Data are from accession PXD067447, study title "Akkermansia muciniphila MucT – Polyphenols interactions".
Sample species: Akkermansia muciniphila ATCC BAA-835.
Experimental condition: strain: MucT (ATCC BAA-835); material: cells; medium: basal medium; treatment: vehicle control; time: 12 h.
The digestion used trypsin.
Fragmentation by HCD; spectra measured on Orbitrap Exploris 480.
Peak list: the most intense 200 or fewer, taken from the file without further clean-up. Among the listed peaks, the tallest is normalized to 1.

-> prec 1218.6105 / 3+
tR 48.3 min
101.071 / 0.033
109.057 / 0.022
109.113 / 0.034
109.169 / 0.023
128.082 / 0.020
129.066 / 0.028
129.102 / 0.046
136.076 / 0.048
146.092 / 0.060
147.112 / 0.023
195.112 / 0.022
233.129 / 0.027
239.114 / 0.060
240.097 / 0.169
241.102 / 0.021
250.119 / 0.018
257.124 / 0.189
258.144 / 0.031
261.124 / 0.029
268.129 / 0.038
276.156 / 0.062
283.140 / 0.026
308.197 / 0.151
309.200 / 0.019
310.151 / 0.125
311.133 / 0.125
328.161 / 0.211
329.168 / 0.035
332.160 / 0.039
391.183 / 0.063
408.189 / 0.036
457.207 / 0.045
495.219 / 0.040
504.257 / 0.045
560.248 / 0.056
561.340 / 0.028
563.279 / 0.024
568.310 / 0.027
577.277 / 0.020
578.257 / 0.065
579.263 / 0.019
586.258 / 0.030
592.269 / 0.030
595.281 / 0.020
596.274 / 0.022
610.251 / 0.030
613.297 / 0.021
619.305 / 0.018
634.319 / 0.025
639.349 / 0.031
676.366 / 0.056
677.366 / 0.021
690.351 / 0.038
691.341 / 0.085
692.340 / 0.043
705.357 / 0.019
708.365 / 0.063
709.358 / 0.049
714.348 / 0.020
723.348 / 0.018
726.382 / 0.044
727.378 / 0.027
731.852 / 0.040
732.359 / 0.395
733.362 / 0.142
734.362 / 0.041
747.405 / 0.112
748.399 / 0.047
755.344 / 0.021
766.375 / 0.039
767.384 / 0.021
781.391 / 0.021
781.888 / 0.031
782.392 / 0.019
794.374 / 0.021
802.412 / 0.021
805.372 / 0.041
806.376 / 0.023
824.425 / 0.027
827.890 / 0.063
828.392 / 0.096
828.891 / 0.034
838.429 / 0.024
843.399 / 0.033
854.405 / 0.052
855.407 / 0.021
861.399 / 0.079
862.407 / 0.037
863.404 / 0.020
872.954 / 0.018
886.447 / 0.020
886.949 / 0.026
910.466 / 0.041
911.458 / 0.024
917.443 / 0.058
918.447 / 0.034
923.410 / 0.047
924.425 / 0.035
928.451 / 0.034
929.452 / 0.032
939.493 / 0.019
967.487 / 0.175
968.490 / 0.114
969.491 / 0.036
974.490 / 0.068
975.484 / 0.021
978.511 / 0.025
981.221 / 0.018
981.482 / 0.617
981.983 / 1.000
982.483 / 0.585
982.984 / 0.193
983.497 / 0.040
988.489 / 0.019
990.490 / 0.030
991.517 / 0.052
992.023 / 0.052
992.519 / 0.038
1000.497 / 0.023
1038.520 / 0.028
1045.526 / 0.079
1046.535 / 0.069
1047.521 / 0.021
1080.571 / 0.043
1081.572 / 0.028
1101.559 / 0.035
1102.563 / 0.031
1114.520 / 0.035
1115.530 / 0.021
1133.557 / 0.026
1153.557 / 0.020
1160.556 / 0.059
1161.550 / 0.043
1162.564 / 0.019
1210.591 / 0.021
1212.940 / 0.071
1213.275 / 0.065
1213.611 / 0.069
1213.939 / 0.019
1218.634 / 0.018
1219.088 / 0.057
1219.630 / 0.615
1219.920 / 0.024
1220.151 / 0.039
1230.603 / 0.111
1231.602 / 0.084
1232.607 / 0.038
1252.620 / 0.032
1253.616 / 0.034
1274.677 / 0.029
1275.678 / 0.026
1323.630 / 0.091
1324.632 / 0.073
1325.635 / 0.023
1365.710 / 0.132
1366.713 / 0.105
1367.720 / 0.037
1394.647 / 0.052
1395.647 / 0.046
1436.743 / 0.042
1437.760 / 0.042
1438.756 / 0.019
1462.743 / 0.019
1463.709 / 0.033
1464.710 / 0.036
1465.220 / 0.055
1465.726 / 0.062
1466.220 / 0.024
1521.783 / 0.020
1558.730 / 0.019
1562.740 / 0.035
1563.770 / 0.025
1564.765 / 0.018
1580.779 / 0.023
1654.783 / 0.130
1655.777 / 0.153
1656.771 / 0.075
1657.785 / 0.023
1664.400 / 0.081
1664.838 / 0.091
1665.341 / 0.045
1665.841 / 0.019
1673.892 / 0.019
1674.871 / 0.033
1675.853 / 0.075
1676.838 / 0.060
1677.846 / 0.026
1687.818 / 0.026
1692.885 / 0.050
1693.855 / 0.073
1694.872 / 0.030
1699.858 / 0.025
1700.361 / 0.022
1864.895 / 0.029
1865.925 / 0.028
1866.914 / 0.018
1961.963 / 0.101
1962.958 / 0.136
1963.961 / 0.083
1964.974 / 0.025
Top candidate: QQAPSTIGYADGKYVLPPLPYAYDALEPMLDEK (prob. 0.99)
Formula: C168H253N37O52S; Theoretical neutral mass: 3652.8011 Da; Precursor mass error: +2.3 ppm; Cleavages seen: 18 of 32; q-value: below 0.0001; Organism: Akkermansia muciniphila; Observed mass: 3652.810 Da; Residues the ladder does not order: P4-T6, G8-L16, P18-L19, P20-Y21, P28-M29
Peak annotations:
ion	m/z
a1	101.071
y1-H2O	129.102
imm Y	136.076
y1	147.112
internal PP	195.112
internal PY-CO	233.129
b2-H2O	239.114
b2-NH3	240.097
b2-NH3 isotope	241.102
b2	257.124
y2-H2O	258.144
internal PY	261.124
y2	276.156
internal LPP	308.197
internal LPP isotope	309.200
b3-H2O	310.151
b3-NH3	311.133
b3	328.161
b3 isotope	329.168
internal PYA	332.160
y3	391.183
b4-NH3	408.189
b5-NH3	495.219
y4	504.257
internal PPLPY	568.310
internal PMLDE	586.258
b6-H2O	595.281
b6-NH3	596.274
internal PYAYD	610.251
b6	613.297
internal PPLPYA	639.349
internal PLPYAY	705.357
b7-H2O	708.365
b7-NH3	709.358
y6-H2O	714.348
b7	726.382
b14-H2O++	731.852
y6	732.359
y6 isotope	733.362
y6 2nd isotope	734.362
b8-NH3	766.375
b8-NH3 isotope	767.384
b15-H2O++	781.391
b15-NH3++	781.888
b15-NH3++ isotope	782.392
y14++	827.890
y14++ isotope	828.392
y14++ 2nd isotope	828.891
b16-NH3++	838.429
y7-H2O	843.399
y7	861.399
y7 isotope	862.407
y7 2nd isotope	863.404
b17-H2O++	886.447
b17-NH3++	886.949
b9-H2O	928.451
b9-H2O isotope	929.452
y8	974.490
y17++	981.482
y17++ isotope	981.983
y17++ 2nd isotope	982.483
y17++ 3rd isotope	982.984
b19-H2O++	991.517
b19-H2O++ isotope	992.023
b19-H2O++ 2nd isotope	992.519
y9	1045.526
y9 isotope	1046.535
b11-H2O	1114.520
b11-H2O isotope	1115.530
y10	1160.556
y10 isotope	1161.550
precursor-NH3+++	1212.940
precursor-NH3+++ isotope	1213.275
precursor-NH3+++ 2nd isotope	1213.611
precursor-NH3+++ 3rd isotope	1213.939
y11	1323.630
y11 isotope	1324.632
y11 2nd isotope	1325.635
y12	1394.647
y12 isotope	1395.647
b14-NH3	1463.709
y26++	1464.710
y26++ isotope	1465.220
y26++ 2nd isotope	1465.726
y26++ 3rd isotope	1466.220
b15-NH3	1562.740
y14	1654.783
y14 isotope	1655.777
y14 2nd isotope	1656.771
y14 3rd isotope	1657.785
b16-H2O	1674.871
b16-NH3	1675.853
b16	1692.885
y16	1864.895
y17	1961.963
y17 isotope	1962.958
y17 2nd isotope	1963.961
y17 3rd isotope	1964.974